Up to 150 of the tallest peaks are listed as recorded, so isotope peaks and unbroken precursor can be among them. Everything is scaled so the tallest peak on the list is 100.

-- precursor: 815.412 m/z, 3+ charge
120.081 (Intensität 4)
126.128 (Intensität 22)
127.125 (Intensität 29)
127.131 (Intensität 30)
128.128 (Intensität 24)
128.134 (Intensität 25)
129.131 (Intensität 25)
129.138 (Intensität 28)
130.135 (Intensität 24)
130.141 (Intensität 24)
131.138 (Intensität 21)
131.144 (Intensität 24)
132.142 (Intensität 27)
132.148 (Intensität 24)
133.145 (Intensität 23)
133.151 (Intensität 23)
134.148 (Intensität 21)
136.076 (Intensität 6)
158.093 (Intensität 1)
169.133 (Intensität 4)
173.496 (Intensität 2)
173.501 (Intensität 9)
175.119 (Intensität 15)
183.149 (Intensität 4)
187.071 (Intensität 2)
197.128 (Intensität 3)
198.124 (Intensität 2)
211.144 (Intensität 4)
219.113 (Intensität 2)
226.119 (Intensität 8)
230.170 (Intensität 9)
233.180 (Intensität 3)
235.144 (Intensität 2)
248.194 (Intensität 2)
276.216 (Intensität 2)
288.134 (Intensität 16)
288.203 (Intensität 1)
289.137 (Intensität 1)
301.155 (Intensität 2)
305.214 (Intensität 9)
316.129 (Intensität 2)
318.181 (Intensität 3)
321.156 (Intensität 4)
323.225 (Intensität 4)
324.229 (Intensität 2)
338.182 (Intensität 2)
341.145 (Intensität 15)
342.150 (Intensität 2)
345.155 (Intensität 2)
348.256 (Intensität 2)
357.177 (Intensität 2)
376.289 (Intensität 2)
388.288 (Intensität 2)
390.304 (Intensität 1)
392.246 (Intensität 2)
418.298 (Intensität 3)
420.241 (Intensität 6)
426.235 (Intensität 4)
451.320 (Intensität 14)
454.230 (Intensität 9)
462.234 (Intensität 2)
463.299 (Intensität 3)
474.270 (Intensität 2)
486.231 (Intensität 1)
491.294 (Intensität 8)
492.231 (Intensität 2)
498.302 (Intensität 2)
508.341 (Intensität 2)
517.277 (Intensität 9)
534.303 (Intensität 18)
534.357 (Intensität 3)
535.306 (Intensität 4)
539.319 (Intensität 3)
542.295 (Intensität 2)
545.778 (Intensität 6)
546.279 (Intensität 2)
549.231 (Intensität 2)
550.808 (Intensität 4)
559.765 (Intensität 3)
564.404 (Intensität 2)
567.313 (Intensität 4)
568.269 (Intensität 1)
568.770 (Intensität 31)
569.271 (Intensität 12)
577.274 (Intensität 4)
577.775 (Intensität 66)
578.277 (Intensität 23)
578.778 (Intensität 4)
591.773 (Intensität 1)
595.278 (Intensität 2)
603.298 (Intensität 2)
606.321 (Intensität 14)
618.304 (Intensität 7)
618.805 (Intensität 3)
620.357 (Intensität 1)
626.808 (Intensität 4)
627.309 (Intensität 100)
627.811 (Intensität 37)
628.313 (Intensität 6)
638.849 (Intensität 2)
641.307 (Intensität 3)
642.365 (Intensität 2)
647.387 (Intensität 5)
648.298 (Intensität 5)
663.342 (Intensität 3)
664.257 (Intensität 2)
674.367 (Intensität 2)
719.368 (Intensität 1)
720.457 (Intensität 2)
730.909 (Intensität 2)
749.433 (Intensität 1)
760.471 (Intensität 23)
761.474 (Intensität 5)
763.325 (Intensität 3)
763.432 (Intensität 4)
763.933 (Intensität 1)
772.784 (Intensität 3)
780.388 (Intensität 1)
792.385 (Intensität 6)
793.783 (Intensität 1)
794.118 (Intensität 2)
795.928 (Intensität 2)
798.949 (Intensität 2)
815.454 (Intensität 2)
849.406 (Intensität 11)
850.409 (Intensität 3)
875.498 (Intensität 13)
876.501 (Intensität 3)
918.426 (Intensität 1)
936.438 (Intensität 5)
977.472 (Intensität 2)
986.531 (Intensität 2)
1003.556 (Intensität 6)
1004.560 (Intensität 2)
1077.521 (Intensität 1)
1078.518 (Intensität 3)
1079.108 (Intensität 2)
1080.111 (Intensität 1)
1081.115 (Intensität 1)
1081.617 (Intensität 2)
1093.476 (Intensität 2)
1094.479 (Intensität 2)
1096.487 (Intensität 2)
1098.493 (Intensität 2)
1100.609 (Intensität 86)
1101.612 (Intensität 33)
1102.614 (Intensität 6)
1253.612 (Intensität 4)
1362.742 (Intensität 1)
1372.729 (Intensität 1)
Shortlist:
  (+304.21)-WNGEGSM(+15.99)YVPQDLLPVYR, very strong
Share of listed intensity explained: 55%
Bonds covered: 10 of 17
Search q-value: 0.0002
Protein match: Pyridoxal kinase (Pdxk, O35331)
Location: 120-137
Observed mass: 2443.214 Da
Residues whose order the peaks leave open: N2-M7, Y8-V9, P15-V16
Explained peaks:
ion	m/z
y9+	1100.609
y9+ iso1	1101.612
reporter	127.131
reporter	127.125
reporter	129.138
reporter	132.142
reporter	129.131
reporter	128.134
reporter	130.135
reporter	128.128
reporter	132.148
reporter	131.144
reporter	130.141
y6+	760.471
reporter	133.151
reporter	133.145
reporter	126.128
reporter	131.138
reporter	134.148
y4+	534.303
int. PQD	341.145
y1+	175.119
y7+	875.498
tag ion	305.214
int. PQDL	454.230
y4-NH3+	517.277
b1+	491.294
Y immonium	136.076
y8+	1003.556
y9+ iso2	1102.614
y5+	647.387
y6+ iso1	761.474
int. PQDLL	567.313
y9++	550.808
y2-NH3+	321.156
y4+ iso1	535.306
y7+ iso1	876.501
a1+	463.299
y9-NH3++	542.295
y2+	338.182
int. LLP	324.229
y8+ iso1	1004.560
y8-NH3+	986.531
y17++	977.472
int. PQD iso1	342.150
int. QDL	357.177
y11+	1362.742
y1-NH3+	158.093
b6-NH3+	918.426

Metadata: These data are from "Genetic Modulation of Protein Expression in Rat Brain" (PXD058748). Sampled organism(s): Rattus norvegicus. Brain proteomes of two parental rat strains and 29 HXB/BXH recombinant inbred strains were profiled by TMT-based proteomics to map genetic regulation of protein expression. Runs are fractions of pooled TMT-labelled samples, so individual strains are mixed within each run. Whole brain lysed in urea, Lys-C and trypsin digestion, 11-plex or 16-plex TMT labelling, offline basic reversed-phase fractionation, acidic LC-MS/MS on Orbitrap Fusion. Recorded for this sample: material: whole brain. Peptides were generated by digestion with trypsin. Instrument = Orbitrap Fusion; fragmentation = HCD.